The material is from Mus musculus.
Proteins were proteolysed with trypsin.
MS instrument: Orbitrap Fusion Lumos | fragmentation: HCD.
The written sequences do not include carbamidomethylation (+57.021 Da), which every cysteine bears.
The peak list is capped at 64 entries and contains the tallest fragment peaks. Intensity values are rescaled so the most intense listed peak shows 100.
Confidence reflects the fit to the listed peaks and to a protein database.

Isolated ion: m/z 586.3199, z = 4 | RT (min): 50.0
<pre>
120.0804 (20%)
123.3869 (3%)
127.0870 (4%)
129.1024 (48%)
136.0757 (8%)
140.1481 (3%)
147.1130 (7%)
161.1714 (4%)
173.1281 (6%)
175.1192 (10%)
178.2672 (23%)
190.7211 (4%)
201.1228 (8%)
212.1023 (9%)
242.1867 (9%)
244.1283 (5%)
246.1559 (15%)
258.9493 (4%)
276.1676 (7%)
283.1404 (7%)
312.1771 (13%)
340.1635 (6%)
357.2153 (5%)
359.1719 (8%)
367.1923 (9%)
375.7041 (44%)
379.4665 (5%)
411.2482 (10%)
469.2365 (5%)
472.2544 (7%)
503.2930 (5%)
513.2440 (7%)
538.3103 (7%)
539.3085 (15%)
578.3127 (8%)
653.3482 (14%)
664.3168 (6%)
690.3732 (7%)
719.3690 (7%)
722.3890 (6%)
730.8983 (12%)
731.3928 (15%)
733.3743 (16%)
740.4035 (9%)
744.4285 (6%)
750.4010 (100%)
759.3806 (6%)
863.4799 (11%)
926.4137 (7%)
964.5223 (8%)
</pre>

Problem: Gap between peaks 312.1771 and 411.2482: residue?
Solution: Gap: 99.0711 | Match: valine (V) | Residue mass: 99.0684

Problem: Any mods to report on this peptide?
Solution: Negative.

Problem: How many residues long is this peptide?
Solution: 20 residues in total.

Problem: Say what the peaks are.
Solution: 175.1192 -> y1 +R | 312.1771 -> y2 +H | 411.2482 -> y3 +V | 539.3085 -> y4 +Q | 653.3482 -> y5 +N | 750.4010 -> y6 +P | 375.7041 -> y6++ | 863.4799 -> y7 +L | 964.5223 -> y8 +T | 242.1867 -> b2 +LK | 357.2153 -> b3 +D | 740.4035 -> b13++ | 733.3743 -> y6-NH3 | 367.1923 -> y6-NH3++ | 731.3928 -> b13-H2O++ | 212.1023 -> internal PN | 244.1283 -> internal KD | 340.1635 -> internal PNQ | 120.0804 -> imm. F | 136.0757 -> imm. Y

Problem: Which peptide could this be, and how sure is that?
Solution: LKDIDKQYVGFATLPNQVHR, confident, 98%

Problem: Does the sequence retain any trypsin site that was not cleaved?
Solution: Cleavage did not occur after K2 and K6; the total is 2.

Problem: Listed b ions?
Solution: b2, b3 and b13.